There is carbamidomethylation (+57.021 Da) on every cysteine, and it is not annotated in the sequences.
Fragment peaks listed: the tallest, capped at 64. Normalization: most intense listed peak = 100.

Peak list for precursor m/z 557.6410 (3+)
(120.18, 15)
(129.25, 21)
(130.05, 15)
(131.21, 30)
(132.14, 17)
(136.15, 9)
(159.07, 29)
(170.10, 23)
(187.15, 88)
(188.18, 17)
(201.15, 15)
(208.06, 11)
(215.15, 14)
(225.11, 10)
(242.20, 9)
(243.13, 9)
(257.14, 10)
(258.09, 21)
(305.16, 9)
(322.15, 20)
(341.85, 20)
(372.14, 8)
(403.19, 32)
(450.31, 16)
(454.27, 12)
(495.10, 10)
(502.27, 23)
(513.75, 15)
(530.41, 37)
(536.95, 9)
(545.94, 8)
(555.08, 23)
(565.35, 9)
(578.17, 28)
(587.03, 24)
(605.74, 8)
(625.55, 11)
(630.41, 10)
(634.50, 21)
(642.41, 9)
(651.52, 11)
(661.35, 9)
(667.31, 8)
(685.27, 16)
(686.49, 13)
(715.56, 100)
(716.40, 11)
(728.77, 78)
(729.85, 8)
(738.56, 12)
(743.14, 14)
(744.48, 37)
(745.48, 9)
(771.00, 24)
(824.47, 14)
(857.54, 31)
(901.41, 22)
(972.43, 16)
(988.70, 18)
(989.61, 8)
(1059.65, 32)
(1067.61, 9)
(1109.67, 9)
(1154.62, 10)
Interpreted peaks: 403.19: y3, 502.27: y4, 630.41: y5, 744.48: y6, 857.54: y7, 988.70: y8, 495.10: y8(2+), 1059.65: y9, 530.41: y9(2+), 587.03: y10(2+), 651.52: y11(2+), 715.56: y13(2+), 242.20: b2, 745.48: y6+i, 989.61: y8+i
Hits:
#1 LQGAEIAMINKVPMR (99%)
Mods: none
Elemental formula: C72H127N21O20S2
Calculated mass: 1669.9008 Da
Precursor error: +0.2 ppm
Bond coverage: 10 of 14
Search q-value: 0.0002
Observed mass: 1669.901 Da

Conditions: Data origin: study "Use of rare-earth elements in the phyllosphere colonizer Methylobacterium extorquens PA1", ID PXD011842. Species of origin: Methylorubrum extorquens PA1. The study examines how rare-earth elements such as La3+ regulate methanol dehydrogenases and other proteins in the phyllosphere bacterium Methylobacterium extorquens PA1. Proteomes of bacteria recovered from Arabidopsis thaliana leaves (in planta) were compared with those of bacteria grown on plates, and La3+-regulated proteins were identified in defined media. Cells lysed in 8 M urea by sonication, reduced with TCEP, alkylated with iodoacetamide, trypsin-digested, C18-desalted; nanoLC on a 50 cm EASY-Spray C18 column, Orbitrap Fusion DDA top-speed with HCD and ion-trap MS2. Sample conditions: strain: PA1; material: bacterial cells. The digest was prepared with trypsin. Spectra were acquired by HCD fragmentation; the instrument was Orbitrap Fusion. Fragment m/z values are accurate only to about 0.5.